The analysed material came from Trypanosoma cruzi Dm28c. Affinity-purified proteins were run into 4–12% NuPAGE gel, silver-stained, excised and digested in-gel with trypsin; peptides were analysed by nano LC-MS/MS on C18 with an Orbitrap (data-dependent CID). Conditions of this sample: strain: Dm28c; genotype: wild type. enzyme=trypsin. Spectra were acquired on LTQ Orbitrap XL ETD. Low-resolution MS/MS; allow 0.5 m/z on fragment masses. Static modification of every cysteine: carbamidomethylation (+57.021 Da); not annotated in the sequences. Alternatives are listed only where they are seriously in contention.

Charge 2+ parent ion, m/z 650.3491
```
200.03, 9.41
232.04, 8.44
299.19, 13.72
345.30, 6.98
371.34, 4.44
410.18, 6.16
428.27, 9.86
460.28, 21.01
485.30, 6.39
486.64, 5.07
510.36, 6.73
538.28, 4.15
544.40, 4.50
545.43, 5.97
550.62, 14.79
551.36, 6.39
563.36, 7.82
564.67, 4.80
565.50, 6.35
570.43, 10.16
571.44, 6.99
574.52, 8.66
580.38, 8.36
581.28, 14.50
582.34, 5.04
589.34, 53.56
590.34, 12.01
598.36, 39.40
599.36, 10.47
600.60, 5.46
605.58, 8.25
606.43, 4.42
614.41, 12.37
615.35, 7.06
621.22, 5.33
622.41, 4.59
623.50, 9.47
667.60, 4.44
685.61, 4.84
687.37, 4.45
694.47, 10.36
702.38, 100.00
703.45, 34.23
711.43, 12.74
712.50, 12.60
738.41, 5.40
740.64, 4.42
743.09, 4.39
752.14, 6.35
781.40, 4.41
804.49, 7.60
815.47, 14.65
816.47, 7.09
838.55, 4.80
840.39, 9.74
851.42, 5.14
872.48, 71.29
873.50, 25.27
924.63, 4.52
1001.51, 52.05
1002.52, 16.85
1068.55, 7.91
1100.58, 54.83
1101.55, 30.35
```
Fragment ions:
y2 +GR	232.04
y3 +L	345.30
y4 +D	460.28
y5 +E	589.34
y6 +I	702.38
y7 +I	815.47
y8 +G	872.48
y9 +E	1001.51
y10 +V	1100.58
b2 +AQ	200.03
b3 +V	299.19
b4 +E	428.27
b5 +G	485.30
b6 +I	598.36
b7 +I	711.43
b8 +E	840.39
b10 +DL	1068.55
b4-18	410.18
b6-18	580.38
b6-17	581.28
b7-17	694.47
b6-17 iso1	582.34
y5 iso1	590.34
b6 iso1	599.36
y6 iso1	703.45
y7 iso1	816.47
y8 iso1	873.50
y9 iso1	1002.52
y10 iso1	1101.55
Match: AQVEGIIEDLGR
Est. probability: 0.99
Close rivals: none found
Mods: none | Intensity explained: 75% | Backbone bonds with an ion: 9 of 11 | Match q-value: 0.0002 | Source protein: Plasma membrane ATPase (TCDM_05654, V5BDL7)